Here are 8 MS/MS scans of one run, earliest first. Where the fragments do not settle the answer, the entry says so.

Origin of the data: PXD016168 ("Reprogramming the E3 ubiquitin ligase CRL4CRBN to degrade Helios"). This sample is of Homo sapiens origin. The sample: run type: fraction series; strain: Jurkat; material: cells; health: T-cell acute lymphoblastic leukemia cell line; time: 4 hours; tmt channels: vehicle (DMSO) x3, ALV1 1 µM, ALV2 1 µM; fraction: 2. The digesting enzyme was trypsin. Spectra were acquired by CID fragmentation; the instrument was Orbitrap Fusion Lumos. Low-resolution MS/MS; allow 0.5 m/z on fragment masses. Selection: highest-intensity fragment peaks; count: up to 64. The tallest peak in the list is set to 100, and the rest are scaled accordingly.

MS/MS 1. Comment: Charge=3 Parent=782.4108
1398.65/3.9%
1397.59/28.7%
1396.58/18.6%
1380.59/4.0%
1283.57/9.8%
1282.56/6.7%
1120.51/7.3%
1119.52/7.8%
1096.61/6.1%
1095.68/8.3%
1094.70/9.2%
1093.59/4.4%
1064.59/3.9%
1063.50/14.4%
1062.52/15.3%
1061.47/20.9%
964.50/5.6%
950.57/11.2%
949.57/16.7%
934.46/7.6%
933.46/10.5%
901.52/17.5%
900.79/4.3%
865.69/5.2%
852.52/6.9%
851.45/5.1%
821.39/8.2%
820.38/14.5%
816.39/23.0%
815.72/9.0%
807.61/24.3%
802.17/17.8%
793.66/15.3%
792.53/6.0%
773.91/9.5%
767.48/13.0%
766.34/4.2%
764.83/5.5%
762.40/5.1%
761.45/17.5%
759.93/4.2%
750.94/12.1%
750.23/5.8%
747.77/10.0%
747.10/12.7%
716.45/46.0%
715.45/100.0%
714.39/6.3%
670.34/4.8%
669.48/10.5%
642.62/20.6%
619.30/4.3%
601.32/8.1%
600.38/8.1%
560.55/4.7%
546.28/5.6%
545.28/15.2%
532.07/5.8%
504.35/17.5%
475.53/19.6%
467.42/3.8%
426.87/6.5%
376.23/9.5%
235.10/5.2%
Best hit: [+229.1629]-AEDFQIEGYNPHPT[+27.9949]IK[+229.1629]
Certainty: 0.85
Competing matches: none found
Calculated monoisotopic mass: 2344.2105 Da | Precursor error: +0.0 ppm | Matched intensity: 51% | Bond coverage: 10 of 15 | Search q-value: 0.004 | Protein's organism: Homo sapiens
Annotated peaks:
m/z 376.23: y1
m/z 426.87: y5^2
m/z 475.53: y6^2
m/z 545.28: b3
m/z 546.28: b3 isotope
m/z 560.55: b8^2
m/z 600.38: y3-H2O
m/z 601.32: y3-NH3 or y13^3
m/z 642.62: y9^2
m/z 715.45: y4
m/z 716.45: y4 isotope
m/z 747.77: b11^2
m/z 816.39: b12^2
m/z 820.38: b5
m/z 821.39: b5 isotope
m/z 852.52: y5
m/z 933.46: b6
m/z 934.46: b6 isotope
m/z 949.57: y6
m/z 950.57: y6 isotope
m/z 1119.52: b8
m/z 1282.56: b9
m/z 1283.57: y9
m/z 1396.58: b10

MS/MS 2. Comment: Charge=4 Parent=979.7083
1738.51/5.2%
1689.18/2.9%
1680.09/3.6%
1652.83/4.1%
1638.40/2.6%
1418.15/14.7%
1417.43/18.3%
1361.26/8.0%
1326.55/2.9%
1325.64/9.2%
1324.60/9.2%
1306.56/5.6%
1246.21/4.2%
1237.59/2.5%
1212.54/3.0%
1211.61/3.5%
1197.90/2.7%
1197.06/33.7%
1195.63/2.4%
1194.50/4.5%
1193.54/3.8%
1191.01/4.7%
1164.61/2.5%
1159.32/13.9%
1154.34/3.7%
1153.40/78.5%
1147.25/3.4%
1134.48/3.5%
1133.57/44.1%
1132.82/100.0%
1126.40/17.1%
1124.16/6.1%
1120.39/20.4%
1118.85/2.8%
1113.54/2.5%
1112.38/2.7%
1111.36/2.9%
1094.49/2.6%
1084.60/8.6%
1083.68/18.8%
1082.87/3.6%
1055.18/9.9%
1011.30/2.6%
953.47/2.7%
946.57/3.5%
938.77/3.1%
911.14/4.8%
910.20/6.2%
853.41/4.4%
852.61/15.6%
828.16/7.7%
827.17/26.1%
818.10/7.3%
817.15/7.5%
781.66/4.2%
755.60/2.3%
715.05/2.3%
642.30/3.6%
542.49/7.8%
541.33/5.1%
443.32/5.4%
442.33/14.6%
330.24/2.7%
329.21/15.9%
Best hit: [+229.1629]-LHIVEEES[+79.9663]VTDAADC[+57.0215]EGVPEDDLPTDQTVLPGR
Certainty: 0.60
Competing matches: [+229.1629]-LHIVEEESVT[+79.9663]DAADC[+57.0215]EGVPEDDLPTDQTVLPGR - 0.25
The site of the modification is ambiguous.
Protein's organism: Homo sapiens
Annotated peaks, assuming the first:
m/z 329.21: y3
m/z 442.33: y4
m/z 541.33: y5
m/z 542.49: y10^2
m/z 642.30: y6
m/z 781.66: b11^2
m/z 817.15: b12^2
m/z 827.17: y15^2
m/z 852.61: b13^2
m/z 910.20: b14^2
m/z 1083.68: y10
m/z 1084.60: y10 isotope
m/z 1132.82: b18^2
m/z 1197.06: b20-H3PO4^2 or y11
m/z 1417.43: b23^2
m/z 1652.83: y15
m/z 1689.18: b29-H3PO4^2

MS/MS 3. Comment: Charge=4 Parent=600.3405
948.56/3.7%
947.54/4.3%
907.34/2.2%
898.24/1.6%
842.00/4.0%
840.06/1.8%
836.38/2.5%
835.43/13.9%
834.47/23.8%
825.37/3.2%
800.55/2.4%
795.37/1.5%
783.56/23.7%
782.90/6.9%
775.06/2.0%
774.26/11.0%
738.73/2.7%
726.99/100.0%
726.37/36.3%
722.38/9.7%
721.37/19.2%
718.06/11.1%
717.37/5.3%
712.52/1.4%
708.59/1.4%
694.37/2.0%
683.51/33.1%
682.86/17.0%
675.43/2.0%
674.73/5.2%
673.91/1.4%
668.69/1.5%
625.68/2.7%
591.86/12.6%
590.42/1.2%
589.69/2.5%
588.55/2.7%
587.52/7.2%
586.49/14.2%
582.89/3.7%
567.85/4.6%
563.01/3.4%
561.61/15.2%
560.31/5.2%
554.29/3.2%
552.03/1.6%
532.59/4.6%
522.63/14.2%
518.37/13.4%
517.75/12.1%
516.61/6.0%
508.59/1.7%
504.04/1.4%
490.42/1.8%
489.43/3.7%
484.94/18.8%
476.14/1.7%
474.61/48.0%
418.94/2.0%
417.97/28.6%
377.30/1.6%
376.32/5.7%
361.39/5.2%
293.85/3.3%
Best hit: [+229.1629]-FSQELLSN[+0.9840]GELNHLPLK[+229.1629]
Certainty: 0.75
Competing matches: [+229.1629]-FSQELLSNGELN[+0.9840]HLPLK[+229.1629] - 0.20
The site of the modification is ambiguous.
Protein's organism: Homo sapiens
Annotated peaks, assuming the first:
m/z 293.85: y3^2
m/z 376.32: y1
m/z 484.94: y11^3
m/z 489.43: y2
m/z 522.63: y12^3
m/z 586.49: y3
m/z 587.52: y3 isotope
m/z 682.86: y10^2
m/z 721.37: b4
m/z 722.38: b4 isotope
m/z 726.37: y11^2
m/z 782.90: y12^2
m/z 834.47: b5
m/z 835.43: b5 isotope
m/z 947.54: b6

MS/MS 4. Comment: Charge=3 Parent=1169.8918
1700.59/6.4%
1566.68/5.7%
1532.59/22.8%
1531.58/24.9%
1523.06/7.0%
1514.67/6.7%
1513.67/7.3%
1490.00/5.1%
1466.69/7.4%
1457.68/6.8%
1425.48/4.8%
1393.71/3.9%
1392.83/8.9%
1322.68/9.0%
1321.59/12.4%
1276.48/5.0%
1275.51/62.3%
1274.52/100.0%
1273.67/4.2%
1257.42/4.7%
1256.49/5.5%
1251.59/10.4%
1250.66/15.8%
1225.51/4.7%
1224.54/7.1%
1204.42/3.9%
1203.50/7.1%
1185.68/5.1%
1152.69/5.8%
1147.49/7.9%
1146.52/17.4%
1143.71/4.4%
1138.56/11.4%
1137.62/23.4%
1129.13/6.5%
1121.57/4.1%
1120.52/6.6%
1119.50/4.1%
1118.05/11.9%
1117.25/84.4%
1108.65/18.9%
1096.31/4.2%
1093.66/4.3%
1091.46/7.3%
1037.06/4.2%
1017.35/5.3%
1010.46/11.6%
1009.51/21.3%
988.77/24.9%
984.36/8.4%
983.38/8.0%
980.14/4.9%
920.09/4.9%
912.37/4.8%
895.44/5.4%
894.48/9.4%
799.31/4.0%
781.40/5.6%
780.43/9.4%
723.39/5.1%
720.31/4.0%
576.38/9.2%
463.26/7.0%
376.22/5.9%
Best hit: [+229.1629]-DAIEEDDEGAPC[+57.0215]PAEDELALQDNGFLSK[+229.1629] selected as M+1
Certainty: 0.98
Competing matches: none found
Calculated monoisotopic mass: 3505.6448 Da | Matched intensity: 76% | Bond coverage: 16 of 27 | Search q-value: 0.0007
Annotated peaks:
m/z 376.22: y1
m/z 463.26: y2
m/z 576.38: y3
m/z 723.39: y4
m/z 780.43: y5
m/z 781.40: y5 isotope
m/z 894.48: y6
m/z 988.77: y16^2
m/z 1009.51: y7
m/z 1010.46: y7 isotope
m/z 1017.35: b7
m/z 1037.06: b17^2
m/z 1093.66: b18^2
m/z 1117.25: y18^2
m/z 1119.50: y8-H2O
m/z 1129.13: b19^2
m/z 1137.62: y8
m/z 1138.56: y8 isotope
m/z 1146.52: b8
m/z 1147.49: b8 isotope
m/z 1152.69: y19^2
m/z 1185.68: b20^2
m/z 1203.50: b9
m/z 1204.42: b9 isotope
m/z 1250.66: y9
m/z 1251.59: y9 isotope
m/z 1256.49: b10-H2O
m/z 1257.42: b10-H2O isotope
m/z 1274.52: b10
m/z 1275.51: b10 isotope
m/z 1321.59: y10
m/z 1322.68: y10 isotope
m/z 1392.83: b24^2
m/z 1531.58: b12
m/z 1532.59: b12 isotope

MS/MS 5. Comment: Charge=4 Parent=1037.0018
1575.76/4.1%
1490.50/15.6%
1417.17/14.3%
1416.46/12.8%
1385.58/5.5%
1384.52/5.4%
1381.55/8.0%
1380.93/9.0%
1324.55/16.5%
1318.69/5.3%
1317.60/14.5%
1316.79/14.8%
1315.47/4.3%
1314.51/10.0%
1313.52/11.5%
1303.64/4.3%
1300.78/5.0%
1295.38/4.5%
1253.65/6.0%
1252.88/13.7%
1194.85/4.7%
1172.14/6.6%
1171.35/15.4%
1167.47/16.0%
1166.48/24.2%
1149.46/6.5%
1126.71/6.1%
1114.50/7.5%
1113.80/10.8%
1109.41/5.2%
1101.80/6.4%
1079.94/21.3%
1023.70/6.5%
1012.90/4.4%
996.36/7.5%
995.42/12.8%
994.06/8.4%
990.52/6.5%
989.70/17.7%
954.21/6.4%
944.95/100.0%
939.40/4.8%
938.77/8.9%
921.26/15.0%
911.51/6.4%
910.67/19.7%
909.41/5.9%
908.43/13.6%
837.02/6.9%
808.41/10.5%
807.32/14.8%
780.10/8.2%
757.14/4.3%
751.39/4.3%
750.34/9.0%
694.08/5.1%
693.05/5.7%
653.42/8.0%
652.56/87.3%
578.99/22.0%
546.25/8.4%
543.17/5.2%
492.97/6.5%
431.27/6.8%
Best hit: [+229.1629]-K[+229.1629]PGAGDTAFPGTGGFSATFDYQQAFGNSTGGFDGQAR selected as M+1
Certainty: 0.80
Competing matches: [+229.1629]-K[+229.1629]PGAGDTAFPGTGGFSATFDYQQAFGN[+0.9840]STGGFDGQAR - 0.05
Protein's organism: Homo sapiens
Annotated peaks, assuming the first:
m/z 431.27: y4
m/z 492.97: b6^2
m/z 546.25: y5
m/z 578.99: b8^2
m/z 652.56: b9^2
m/z 750.34: y7
m/z 751.39: y7 isotope
m/z 780.10: b12^2
m/z 807.32: y8
m/z 837.02: b14^2
m/z 908.43: y9
m/z 909.41: y9 isotope
m/z 910.67: b15^2
m/z 944.95: b16-H2O^2
m/z 954.21: b16^2
m/z 989.70: b17^2
m/z 995.42: y10
m/z 996.36: y10 isotope
m/z 1109.41: y11
m/z 1113.80: b19^2
m/z 1149.46: y12-NH3
m/z 1166.48: y12
m/z 1167.47: y12 isotope
m/z 1171.35: b20^2
m/z 1252.88: b21^2
m/z 1303.64: b9
m/z 1313.52: y13
m/z 1314.51: y13 isotope
m/z 1316.79: b22^2
m/z 1380.93: b23^2
m/z 1384.52: y14
m/z 1385.58: y14 isotope
m/z 1416.46: b24^2
m/z 1575.76: b27^2

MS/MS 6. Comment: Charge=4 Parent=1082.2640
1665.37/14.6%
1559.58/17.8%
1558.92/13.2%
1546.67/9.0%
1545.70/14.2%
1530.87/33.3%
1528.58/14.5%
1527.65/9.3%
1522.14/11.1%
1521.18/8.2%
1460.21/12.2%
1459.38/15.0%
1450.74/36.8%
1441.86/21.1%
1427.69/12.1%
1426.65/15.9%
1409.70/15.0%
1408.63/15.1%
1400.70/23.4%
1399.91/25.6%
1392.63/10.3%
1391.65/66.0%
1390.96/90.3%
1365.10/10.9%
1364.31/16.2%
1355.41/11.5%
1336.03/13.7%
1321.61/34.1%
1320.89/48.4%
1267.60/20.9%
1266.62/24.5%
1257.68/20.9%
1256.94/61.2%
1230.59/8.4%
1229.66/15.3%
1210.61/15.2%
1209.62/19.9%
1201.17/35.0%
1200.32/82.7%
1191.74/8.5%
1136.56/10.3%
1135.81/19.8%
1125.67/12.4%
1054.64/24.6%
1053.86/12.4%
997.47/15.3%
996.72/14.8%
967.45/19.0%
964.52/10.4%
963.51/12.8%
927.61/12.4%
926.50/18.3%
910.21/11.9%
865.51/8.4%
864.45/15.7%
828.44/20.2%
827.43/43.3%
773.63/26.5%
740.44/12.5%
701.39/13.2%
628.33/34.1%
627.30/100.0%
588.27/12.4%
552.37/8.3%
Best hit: [+229.1629]-GDADLYVSASSLHPSFDDYELQSATC[+57.0215]GPDAVSIPAHFR selected as M+1
Certainty: 0.80
Competing matches: [+229.1629]-GDADLYVSASSLHPSFDDYELQ[+0.9840]SATC[+57.0215]GPDAVSIPAHFR - 0.10
Either deamidation, or the instrument picked a heavier isotope.
Protein's organism: Homo sapiens
Annotated peaks, assuming the first:
m/z 588.27: b4
m/z 627.30: y5
m/z 628.33: y5 isotope
m/z 701.39: b5
m/z 740.44: y6
m/z 773.63: b13^2
m/z 827.43: y7
m/z 828.44: y7 isotope
m/z 864.45: b6
m/z 926.50: y8
m/z 927.61: y8 isotope
m/z 963.51: b7
m/z 996.72: b17^2
m/z 997.47: y9
m/z 1135.81: b19^2
m/z 1200.32: b20^2
m/z 1209.62: y11
m/z 1210.61: y11 isotope
m/z 1256.94: b21^2
m/z 1266.62: y12
m/z 1267.60: y12 isotope
m/z 1320.89: b22^2
m/z 1364.31: b23^2
m/z 1390.96: y25^2
m/z 1399.91: b24^2
m/z 1408.63: b12 or y13-H2O
m/z 1426.65: y13
m/z 1427.69: y13 isotope
m/z 1459.38: y26^2
m/z 1521.18: b26-H2O^2
m/z 1527.65: y14
m/z 1545.70: b13
m/z 1546.67: b13 isotope
m/z 1558.92: b27^2

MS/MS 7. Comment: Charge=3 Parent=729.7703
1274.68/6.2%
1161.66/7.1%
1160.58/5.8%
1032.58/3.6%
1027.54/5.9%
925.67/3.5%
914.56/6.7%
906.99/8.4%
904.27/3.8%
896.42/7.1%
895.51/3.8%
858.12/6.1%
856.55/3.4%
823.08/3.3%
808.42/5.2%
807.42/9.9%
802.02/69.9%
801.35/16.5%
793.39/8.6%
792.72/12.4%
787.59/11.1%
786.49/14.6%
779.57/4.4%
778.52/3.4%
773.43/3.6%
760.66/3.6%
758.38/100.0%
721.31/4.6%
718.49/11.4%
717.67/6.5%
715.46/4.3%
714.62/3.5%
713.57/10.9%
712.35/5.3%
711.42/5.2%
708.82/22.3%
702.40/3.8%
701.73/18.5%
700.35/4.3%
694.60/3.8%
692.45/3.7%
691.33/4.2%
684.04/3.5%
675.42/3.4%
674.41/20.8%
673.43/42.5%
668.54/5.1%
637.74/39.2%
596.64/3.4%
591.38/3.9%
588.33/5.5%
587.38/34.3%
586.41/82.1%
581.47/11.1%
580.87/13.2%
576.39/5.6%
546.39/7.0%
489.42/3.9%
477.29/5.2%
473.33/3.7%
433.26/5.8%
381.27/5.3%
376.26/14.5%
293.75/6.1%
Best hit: VPLAPITDPQQLQLSPLK[+229.1629]
Certainty: 0.99
Competing matches: none found
Calculated monoisotopic mass: 2186.2877 Da | Precursor error: +0.6 ppm | Matched intensity: 56% | Bond coverage: 11 of 17 | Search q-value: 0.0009 | Protein's organism: Homo sapiens
Annotated peaks:
m/z 293.75: y3^2
m/z 376.26: y1
m/z 381.27: b4
m/z 489.42: y2
m/z 580.87: b11^2
m/z 586.41: y3
m/z 587.38: y3 isotope
m/z 591.38: b6
m/z 637.74: b12^2
m/z 673.43: y4
m/z 701.73: b13^2
m/z 758.38: b14^2
m/z 786.49: y5
m/z 801.35: b15^2
m/z 807.42: b8
m/z 808.42: b8 isotope
m/z 906.99: b17^2
m/z 914.56: y6
m/z 1032.58: b10
m/z 1160.58: b11

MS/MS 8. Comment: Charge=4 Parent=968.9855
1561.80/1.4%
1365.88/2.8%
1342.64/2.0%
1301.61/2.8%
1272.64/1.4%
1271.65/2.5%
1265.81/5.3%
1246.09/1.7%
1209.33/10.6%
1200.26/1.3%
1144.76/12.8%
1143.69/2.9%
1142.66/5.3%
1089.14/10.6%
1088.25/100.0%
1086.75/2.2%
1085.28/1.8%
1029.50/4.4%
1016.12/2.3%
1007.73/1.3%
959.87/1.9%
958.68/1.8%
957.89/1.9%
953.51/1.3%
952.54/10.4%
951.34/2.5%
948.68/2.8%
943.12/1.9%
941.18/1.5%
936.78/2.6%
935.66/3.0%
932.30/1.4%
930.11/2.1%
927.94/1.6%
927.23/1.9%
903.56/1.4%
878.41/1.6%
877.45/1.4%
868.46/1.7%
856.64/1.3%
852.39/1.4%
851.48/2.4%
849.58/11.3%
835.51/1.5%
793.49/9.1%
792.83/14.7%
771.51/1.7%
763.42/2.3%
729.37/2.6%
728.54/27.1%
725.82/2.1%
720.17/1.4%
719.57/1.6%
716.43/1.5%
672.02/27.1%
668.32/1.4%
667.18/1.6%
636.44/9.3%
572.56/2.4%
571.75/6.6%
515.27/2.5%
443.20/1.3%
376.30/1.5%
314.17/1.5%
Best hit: [+229.1629]-IENEENAIEAIELPEPEAM[+15.9949]ELERVDEEEK[+229.1629] selected as M+1
Certainty: 0.90
Competing matches: none found
Calculated monoisotopic mass: 3870.8974 Da | Matched intensity: 70% | Bond coverage: 8 of 28 | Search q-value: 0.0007 | Protein's organism: Homo sapiens
Annotated peaks:
m/z 515.27: b7^2
m/z 636.44: b9^2
m/z 672.02: b10^2
m/z 725.82: y16^3
m/z 728.54: b11^2
m/z 763.42: y4
m/z 792.83: b12^2
m/z 849.58: b13^2
m/z 948.68: y22^3
m/z 1029.50: b7
m/z 1088.25: y16^2
m/z 1142.66: b8
m/z 1143.69: b8 isotope
m/z 1144.76: y17^2
m/z 1209.33: y18^2
m/z 1265.81: y19^2
m/z 1271.65: b9
m/z 1272.64: b9 isotope
m/z 1301.61: y20^2
m/z 1342.64: b10
m/z 1365.88: y21^2